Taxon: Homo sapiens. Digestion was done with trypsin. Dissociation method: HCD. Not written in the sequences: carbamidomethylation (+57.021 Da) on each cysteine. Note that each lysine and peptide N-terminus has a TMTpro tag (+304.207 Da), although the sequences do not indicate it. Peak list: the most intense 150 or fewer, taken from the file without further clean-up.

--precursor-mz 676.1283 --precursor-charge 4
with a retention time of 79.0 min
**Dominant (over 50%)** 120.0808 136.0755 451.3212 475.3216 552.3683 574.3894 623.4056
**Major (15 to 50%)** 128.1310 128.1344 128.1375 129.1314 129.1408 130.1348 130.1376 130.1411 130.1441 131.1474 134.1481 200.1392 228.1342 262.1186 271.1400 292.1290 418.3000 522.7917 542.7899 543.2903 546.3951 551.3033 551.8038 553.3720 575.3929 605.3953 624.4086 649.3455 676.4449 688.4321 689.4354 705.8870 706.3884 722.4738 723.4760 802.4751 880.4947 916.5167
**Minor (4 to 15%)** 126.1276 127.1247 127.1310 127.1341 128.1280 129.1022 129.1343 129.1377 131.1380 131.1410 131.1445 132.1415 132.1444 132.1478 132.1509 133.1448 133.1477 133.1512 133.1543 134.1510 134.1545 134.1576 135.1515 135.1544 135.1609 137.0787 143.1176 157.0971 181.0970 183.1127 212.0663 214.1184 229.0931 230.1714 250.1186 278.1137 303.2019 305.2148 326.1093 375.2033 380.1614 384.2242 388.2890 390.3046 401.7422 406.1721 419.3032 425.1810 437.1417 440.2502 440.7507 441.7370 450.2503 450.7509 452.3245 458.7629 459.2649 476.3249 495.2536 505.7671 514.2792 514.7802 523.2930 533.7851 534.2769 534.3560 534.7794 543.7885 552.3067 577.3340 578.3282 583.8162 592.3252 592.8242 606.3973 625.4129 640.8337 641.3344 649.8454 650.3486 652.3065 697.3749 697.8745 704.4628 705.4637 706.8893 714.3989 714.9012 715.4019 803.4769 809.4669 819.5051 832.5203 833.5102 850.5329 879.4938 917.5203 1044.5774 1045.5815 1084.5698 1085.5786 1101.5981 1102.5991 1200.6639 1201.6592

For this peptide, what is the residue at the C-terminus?
Lysine (K).

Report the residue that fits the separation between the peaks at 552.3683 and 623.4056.
Spacing 71.0373 -> alanine (A), residue mass 71.0371.

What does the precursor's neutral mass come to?
2700.484 Da. Working: subtract the proton mass 1.00728 from the m/z, then multiply by 4.

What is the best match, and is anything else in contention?
LGVNNNQGVNIFNYQVATK
Match probability: 99%

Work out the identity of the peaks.
- 120.0808: immonium F
- 126.1276: tag reporter
- 127.1247: tag reporter
- 127.1310: tag reporter
- 127.1341: tag reporter
- 128.1280: tag reporter
- 128.1310: tag reporter
- 128.1344: tag reporter
- 128.1375: tag reporter
- 129.1022: internal GV-CO
- 129.1314: tag reporter
- 129.1343: tag reporter
- 129.1377: tag reporter
- 129.1408: tag reporter
- 130.1348: tag reporter
- 130.1376: tag reporter
- 130.1411: tag reporter
- 130.1441: tag reporter
- 131.1380: tag reporter
- 131.1410: tag reporter
- 131.1445: tag reporter
- 131.1474: tag reporter
- 132.1415: tag reporter
- 132.1444: tag reporter
- 132.1478: tag reporter
- 132.1509: tag reporter
- 133.1448: tag reporter
- 133.1477: tag reporter
- 133.1512: tag reporter
- 133.1543: tag reporter
- 134.1481: tag reporter
- 134.1510: tag reporter
- 134.1545: tag reporter
- 134.1576: tag reporter
- 135.1515: tag reporter
- 135.1544: tag reporter
- 135.1609: tag reporter
- 136.0755: immonium Y
- 137.0787: immonium Y isotope
- 157.0971: internal GV
- 200.1392: internal NI-CO
- 214.1184: internal VN
- 228.1342: internal NI
- 229.0931: internal NN
- 250.1186: internal NY-CO
- 262.1186: internal FN
- 271.1400: internal GVN
- 278.1137: internal NY
- 292.1290: internal YQ
- 303.2019: y3-H2O^2+
- 305.2148: whole tag
- 375.2033: internal NIF
- 384.2242: internal GVNI
- 390.3046: a1
- 406.1721: internal NYQ
- 418.3000: b1
- 419.3032: b1 isotope
- 425.1810: internal FNY
- 451.3212: y1
- 452.3245: y1 isotope
- 475.3216: b2
- 476.3249: b2 isotope
- 534.3560: y2-H2O
- 546.3951: a3
- 552.3683: y2
- 553.3720: y2 isotope
- 574.3894: b3
- 575.3929: b3 isotope
- 605.3953: y3-H2O
- 606.3973: y3-H2O isotope
- 623.4056: y3
- 624.4086: y3 isotope
- 625.4129: y3 2nd isotope
- 688.4321: b4
- 689.4354: b4 isotope
- 704.4628: y4-H2O
- 705.4637: y4-H2O isotope
- 722.4738: y4
- 723.4760: y4 isotope
- 802.4751: b5
- 803.4769: b5 isotope
- 832.5203: y5-H2O
- 833.5102: y5-NH3
- 850.5329: y5
- 916.5167: b6
- 917.5203: b6 isotope
- 1044.5774: b7
- 1045.5815: b7 isotope
- 1084.5698: b8-NH3
- 1085.5786: b8-NH3 isotope
- 1101.5981: b8
- 1102.5991: b8 isotope
- 1200.6639: b9
- 1201.6592: b9 isotope

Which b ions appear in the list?
b1, b2, b3, b4, b5, b6, b7, b8 and b9.